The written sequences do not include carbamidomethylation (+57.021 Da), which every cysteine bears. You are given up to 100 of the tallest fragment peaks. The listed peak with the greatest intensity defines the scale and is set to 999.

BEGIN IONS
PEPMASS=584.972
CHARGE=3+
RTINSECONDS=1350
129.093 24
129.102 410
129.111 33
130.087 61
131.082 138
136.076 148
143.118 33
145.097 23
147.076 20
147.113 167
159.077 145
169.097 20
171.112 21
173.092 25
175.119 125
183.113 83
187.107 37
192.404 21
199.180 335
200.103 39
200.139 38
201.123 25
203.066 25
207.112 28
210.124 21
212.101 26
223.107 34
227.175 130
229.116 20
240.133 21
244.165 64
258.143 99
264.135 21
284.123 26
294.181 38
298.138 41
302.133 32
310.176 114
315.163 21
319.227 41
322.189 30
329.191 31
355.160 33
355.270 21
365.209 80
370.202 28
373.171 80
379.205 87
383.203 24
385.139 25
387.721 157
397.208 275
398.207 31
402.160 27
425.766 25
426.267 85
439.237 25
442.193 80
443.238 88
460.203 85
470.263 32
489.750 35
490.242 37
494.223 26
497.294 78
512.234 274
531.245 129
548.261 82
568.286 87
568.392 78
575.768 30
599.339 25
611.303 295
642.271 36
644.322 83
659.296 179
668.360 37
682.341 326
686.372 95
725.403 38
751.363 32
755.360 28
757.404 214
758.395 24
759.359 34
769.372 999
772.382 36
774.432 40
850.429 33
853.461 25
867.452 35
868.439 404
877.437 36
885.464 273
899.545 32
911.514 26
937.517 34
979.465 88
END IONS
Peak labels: 147.113: y1 +K, 310.176: y2 +Y, 397.208: y3 +S, 512.234: y4 +D, 611.303: y5 +V, 682.341: y6 +A, 769.372: y7 +S, 868.439: y8 +V, 227.175: b2 +LL, 355.270: b3 +K, 599.339: b5 +ED, 686.372: b6 +S, 757.404: b7 +A, 379.205: b7 2+, 885.464: b8 +Q, 443.238: b8 2+, 129.102: y1-H2O, 130.087: y1-NH3, 147.076: y2-NH3 2+, 494.223: y4-H2O, 751.363: y7-H2O, 850.429: y8-H2O, 979.465: y9-NH3, 489.750: y9-H2O 2+, 490.242: y9-NH3 2+, 755.360: y14-NH3 2+, 668.360: b6-H2O, 370.202: b7-H2O 2+, 867.452: b8-H2O, 199.180: a2, 131.082: SA-CO internal, 143.118: AV-CO internal, 159.077: SA internal, 169.097: VS-H2O internal, 171.112: AV internal, 187.107: VS internal, 200.103: AQ internal, 203.066: DS internal, 240.133: KE-H2O internal, 258.143: KE internal, 284.123: VDS-H2O internal, 302.133: VDS internal, 355.160: KED-H2O internal, 373.171: KED internal, 402.160: DSAQ internal, 460.203: KEDS internal, 136.076: Imm-Y
Possible peptides:
1) LLKEDSAQVSAVDSYK, 0.99
Mods: none
Formula: C76H125N19O28
Calculated monoisotopic mass: 1751.8941 Da
Bond coverage: 13 of 15
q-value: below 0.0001
From protein: Transporter (MXAN_3744, Q1D5Z7)
Species: Myxococcus xanthus
Observed mass: 1751.894 Da
Residues whose order the peaks leave open: E4-D5

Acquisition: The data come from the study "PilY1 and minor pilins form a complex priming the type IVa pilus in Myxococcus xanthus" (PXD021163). The analysed material came from Myxococcus xanthus DK 1622. Experimental condition: strain: DK1622 derivative. The enzyme used for digestion was trypsin. The spectra were recorded on Q Exactive.